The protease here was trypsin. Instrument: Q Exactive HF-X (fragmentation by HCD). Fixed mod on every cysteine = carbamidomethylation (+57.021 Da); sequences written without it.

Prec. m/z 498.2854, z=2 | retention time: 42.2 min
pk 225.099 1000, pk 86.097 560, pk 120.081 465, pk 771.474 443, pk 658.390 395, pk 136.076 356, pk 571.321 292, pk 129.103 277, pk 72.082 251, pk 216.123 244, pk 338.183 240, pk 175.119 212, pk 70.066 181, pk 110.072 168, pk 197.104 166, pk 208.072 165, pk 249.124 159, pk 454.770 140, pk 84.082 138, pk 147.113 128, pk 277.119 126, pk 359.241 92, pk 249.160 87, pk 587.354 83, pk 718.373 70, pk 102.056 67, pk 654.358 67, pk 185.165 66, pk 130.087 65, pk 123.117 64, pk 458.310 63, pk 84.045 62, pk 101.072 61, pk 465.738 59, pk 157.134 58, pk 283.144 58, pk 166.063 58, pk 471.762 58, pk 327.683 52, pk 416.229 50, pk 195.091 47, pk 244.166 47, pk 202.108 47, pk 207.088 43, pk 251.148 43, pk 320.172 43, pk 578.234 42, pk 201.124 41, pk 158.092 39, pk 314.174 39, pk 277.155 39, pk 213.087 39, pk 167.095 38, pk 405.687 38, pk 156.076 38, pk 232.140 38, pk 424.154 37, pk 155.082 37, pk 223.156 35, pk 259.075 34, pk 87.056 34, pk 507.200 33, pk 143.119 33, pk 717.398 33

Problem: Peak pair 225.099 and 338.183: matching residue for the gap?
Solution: Peak-to-peak difference 113.084; matches leucine or isoleucine (L/I), residue mass 113.084.

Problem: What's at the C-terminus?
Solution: R (arginine).

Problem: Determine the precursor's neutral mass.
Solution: That works out to 994.556 Da: (m/z − 1.00728) × 2.

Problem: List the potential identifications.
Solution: SHLAELLGR (prob. 0.99)

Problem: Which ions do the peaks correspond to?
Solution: 175.119 = y_1 | 232.140 = y_2 | 458.310 = y_4 | 587.354 = y_5 | 658.390 = y_6 | 771.474 = y_7 | 454.770 = y_8++ | 225.099 = b_2 | 338.183 = b_3 | 158.092 = y_1-NH3 | 207.088 = b_2-H2O | 320.172 = b_3-H2O | 197.104 = a_2 | 314.174 = internal LAE | 84.045 = imm E-H2O | 86.097 = imm L/I | 102.056 = imm E | 110.072 = imm H

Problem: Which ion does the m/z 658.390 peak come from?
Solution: You are looking at y_6 at m/z 658.390, which corresponds to the last 6 residues (AELLGR), charge 1+.

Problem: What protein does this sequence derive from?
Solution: Heat shock protein 70 (Hsp, D8LNI3), residues 356 to 364.

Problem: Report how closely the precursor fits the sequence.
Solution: Theoretical m/z = 498.2853, thus error = +0.3 ppm.